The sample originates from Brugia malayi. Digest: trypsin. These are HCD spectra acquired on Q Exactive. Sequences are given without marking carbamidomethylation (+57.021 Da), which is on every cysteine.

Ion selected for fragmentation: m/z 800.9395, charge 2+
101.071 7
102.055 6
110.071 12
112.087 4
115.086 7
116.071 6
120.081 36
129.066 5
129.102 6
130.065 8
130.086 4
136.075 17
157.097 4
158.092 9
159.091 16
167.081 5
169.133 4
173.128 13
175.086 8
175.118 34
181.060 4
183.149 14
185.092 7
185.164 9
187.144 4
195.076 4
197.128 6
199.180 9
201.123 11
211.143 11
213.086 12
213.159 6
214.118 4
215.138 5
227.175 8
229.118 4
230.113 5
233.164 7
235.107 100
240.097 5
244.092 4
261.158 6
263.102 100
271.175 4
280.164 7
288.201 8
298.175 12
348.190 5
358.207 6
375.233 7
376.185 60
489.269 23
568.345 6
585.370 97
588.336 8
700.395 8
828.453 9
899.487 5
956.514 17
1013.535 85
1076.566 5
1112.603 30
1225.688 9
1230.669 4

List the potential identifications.
DFILVGGAQDPLSLR
Conf.: secure
Runners-up: none in contention

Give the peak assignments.
Imm-Q = 101.071 | Imm-R-NH3 = 112.087 | Imm-F = 120.081 | internal-GA = 129.066 | internal-VG-CO = 129.102 | internal-VG = 157.097 | y1-NH3+ = 158.092 | internal-LS-CO = 173.128 | y1+ = 175.118 | internal-PL-CO = 183.149 | internal-DP-CO = 185.092 | internal-LV-CO = 185.164 | internal-IL-CO = 199.180 | internal-LS = 201.123 | internal-PL = 211.143 | internal-DP = 213.086 | internal-LV = 213.159 | internal-VGG = 214.118 | internal-IL = 227.175 | internal-FI-CO = 233.164 | a2+ = 235.107 | internal-QD = 244.092 | internal-FI = 261.158 | b2+ = 263.102 | y2-NH3+ = 271.175 | internal-PLS-H2O = 280.164 | y2+ = 288.201 | internal-PLS = 298.175 | a3+ = 348.190 | y3-NH3+ = 358.207 | y3+ = 375.233 | b3+ = 376.185 | b4+ = 489.269 | y5-NH3+ = 568.345 | y5+ = 585.370 | b5+ = 588.336 | y6+ = 700.395 | y7+ = 828.453 | y8+ = 899.487 | y9+ = 956.514 | y10+ = 1013.535 | y11+ = 1112.603 | y12+ = 1225.688

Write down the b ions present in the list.
b2, b3, b4 and b5.

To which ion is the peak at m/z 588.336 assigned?
The m/z 588.336 peak is b5+, meaning the first 5 residues (DFILV), charge 1+.